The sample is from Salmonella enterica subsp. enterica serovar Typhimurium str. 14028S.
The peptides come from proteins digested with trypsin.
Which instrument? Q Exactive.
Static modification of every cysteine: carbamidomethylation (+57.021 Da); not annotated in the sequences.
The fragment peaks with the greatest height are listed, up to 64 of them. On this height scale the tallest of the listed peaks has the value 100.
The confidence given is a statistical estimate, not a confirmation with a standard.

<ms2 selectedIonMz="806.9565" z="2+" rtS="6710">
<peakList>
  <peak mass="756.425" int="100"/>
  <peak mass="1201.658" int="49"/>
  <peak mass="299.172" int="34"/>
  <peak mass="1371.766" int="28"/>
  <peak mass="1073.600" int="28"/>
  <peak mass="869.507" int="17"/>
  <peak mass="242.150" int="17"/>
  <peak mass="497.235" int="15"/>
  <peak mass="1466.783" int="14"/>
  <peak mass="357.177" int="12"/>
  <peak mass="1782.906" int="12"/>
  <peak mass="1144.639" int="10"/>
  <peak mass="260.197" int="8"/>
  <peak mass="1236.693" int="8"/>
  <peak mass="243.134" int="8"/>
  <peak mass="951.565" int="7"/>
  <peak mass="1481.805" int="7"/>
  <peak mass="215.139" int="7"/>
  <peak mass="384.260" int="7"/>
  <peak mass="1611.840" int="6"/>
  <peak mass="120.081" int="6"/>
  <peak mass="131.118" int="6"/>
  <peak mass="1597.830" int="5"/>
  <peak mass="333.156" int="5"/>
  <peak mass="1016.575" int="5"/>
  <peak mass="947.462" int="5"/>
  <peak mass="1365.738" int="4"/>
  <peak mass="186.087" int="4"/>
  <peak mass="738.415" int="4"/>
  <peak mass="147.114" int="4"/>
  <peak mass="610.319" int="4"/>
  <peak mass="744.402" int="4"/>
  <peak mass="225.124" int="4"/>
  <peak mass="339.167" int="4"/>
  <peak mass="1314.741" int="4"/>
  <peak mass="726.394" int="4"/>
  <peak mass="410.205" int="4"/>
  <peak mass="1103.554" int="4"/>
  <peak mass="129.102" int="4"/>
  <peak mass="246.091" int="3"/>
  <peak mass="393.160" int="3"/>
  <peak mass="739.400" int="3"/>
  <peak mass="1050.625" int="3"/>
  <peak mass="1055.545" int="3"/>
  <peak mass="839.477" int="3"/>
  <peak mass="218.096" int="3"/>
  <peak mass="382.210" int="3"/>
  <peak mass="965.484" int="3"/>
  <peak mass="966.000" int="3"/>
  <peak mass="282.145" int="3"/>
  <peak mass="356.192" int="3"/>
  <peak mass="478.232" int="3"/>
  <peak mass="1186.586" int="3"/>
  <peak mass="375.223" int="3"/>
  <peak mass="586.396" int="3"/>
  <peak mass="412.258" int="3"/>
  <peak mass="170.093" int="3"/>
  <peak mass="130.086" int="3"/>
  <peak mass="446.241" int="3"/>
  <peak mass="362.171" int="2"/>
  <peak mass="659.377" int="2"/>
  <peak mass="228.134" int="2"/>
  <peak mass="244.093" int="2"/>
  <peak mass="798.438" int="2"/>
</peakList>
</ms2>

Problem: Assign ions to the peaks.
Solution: y7 at 756.43 | y12 at 1201.66 | b3 at 299.17 | y14 at 1371.77 | y10 at 1073.60 | y8 at 869.51 | b2 at 242.15 | internal PGNLD at 497.24 | y11 at 1144.64 | y2 at 260.20 | y15-H2O at 1481.81 | a4 at 384.26 | imm. F at 120.08 | internal GAGF at 333.16 | y9 at 1016.58 | internal QG at 186.09 | y7-H2O at 738.42 | y1 at 147.11 | internal PGNLDL at 610.32 | b8 at 744.40 | b2-NH3 at 225.12 | y13 at 1314.74 | b8-H2O at 726.39 | y1-H2O at 129.10 | y7-NH3 at 739.40 | b9-H2O at 839.48 | internal IPGN at 382.21 | b3-NH3 at 282.15 | internal QGIG at 356.19 | y3 at 375.22 | b4 at 412.26 | y1-NH3 at 130.09 | y6 at 659.38 | internal NL at 228.13 | prec-NH3++ at 798.44

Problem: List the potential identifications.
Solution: IQGIGAGFIPGNLDLK
Certainty: very strong
Likely also present: LENMFANMTEGEVHEVNIVLK (3+, m/z 806.40): b2 at 243.13 | b3 at 357.18 | y5 at 586.40 | y8 at 951.57 | y9 at 1050.63 | y11 at 1236.69 | y12 at 1365.74 | y13 at 1466.78 | y14 at 1597.83 | y16 at 1782.91